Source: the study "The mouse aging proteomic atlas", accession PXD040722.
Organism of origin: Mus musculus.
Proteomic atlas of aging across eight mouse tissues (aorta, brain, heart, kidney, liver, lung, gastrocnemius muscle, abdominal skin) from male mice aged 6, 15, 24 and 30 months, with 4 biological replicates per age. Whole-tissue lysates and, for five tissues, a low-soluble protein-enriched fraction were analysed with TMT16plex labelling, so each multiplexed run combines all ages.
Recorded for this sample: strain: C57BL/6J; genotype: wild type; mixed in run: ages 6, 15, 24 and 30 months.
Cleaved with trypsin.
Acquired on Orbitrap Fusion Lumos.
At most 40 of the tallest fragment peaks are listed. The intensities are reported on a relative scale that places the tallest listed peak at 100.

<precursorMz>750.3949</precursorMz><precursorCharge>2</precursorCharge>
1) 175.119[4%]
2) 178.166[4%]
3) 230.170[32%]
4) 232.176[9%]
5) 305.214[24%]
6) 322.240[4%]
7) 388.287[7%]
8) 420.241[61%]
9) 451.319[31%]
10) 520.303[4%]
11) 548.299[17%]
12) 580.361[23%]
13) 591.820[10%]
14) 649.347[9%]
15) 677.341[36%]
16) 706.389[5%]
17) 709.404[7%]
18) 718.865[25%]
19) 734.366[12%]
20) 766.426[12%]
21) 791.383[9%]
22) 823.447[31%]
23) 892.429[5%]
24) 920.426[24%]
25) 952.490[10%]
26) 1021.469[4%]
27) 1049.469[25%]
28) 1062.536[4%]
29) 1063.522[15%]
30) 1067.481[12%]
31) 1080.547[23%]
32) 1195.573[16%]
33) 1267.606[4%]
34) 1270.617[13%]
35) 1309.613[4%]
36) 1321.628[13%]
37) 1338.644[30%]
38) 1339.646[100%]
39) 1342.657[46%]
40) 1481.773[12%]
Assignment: (tmtpro)-DQEGGEEK(tmtpro)
Chance of being right: 99%
Molecular formula: C50[13C]14H104N12[15N]4O24 | Monoisotopic mass: 1498.7760 Da | Protein's organism: Mus musculus | Stretches of unproven order: none
Fragment ions:
451.319 y(1)
580.361 y(2)
709.404 y(3)
766.426 y(4)
823.447 y(5)
952.490 y(6)
1080.547 y(7)
420.241 b(1)
548.299 b(2)
677.341 b(3)
734.366 b(4)
791.383 b(5)
920.426 b(6)
1049.469 b(7)
1062.536 y(7)-H2O
1063.522 y(7)-NH3
520.303 a(2)
649.347 a(3)
892.429 a(6)
1021.469 a(7)
305.214 cleaved tag